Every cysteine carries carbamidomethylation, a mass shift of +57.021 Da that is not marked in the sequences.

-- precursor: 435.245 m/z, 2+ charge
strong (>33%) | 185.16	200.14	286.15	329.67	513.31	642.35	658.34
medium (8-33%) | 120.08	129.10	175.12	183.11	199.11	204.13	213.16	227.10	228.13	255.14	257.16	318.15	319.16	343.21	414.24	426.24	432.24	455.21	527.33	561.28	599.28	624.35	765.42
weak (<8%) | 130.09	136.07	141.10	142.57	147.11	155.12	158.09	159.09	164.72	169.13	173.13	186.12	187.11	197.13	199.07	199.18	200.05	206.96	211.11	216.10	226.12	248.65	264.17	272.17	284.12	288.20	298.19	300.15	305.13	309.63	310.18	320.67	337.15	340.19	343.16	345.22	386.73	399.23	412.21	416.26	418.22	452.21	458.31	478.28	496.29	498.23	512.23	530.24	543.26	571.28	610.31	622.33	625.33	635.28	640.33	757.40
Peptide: NLDLAAPR
ID confidence: almost certain
Alternative assignments: -
Modified residues: none; Formula: C37H64N12O12; Matched intensity: 23%; Bond coverage: 6 of 7; Observed mass: 868.475 Da; Residues the ladder does not order: N1-L2
Identified fragments: y1 at 175.12 | y2 at 272.17 | y3 at 343.21 | y4 at 414.24 | y5 at 527.33 | y5^2+ at 264.17 | y6 at 642.35 | b2 at 228.13 | b3 at 343.16 | y1-NH3 at 158.09 | y2-NH3 at 255.14 | y6-H2O at 624.35 | b2-NH3 at 211.11 | a2 at 200.14 | prec-H2O^2+ at 426.24

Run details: Sample: Caenorhabditis elegans. Immunoprecipitation-mass spectrometry was used to identify protein components of PGL granules in heat-stressed Caenorhabditis elegans embryos. GFP::PGL-3 was pulled down with GFP-Trap beads from extracts of embryos grown at 26 °C and compared with a GFP-only control pull-down. Sample conditions: material: embryos; treatment: heat stress (26 °C); extract: GFP-Trap immunoprecipitation. The digestion used trypsin. Fragmentation by HCD; spectra measured on Orbitrap Exploris 480.